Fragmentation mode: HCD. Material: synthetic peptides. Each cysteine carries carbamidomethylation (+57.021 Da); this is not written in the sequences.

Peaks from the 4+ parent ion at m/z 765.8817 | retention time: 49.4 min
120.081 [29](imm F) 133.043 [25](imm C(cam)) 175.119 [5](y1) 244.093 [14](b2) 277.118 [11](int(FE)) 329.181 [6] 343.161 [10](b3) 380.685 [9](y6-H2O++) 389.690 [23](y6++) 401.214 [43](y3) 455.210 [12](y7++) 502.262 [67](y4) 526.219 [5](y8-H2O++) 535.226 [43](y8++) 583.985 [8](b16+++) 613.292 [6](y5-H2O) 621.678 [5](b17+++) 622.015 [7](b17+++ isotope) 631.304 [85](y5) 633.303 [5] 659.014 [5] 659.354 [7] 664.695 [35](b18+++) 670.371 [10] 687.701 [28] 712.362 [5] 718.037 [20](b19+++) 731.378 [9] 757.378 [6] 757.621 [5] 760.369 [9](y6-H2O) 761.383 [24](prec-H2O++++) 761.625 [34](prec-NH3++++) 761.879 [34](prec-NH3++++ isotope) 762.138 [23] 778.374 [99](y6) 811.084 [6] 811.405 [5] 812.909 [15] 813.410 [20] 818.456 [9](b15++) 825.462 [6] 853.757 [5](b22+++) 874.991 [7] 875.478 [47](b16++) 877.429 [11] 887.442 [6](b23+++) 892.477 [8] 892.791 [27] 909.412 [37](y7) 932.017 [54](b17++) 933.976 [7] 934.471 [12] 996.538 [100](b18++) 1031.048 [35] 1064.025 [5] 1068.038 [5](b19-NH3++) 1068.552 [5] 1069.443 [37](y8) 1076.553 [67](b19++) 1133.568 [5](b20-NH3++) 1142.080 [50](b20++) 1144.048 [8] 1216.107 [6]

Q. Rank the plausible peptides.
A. NEVAILQNLHHPGIVNLECMFETPER
Confidence: 0.99

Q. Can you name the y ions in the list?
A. y1, y3, y4, y5, y6, y7 and y8.

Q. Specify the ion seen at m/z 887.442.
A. Peak m/z 887.442 -> b23+++: the first 23 residues (NEVAILQNLHHPGIVNLECMFET), charge 3+.

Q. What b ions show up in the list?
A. b2, b3, b15, b16, b17, b18, b19, b20, b22 and b23.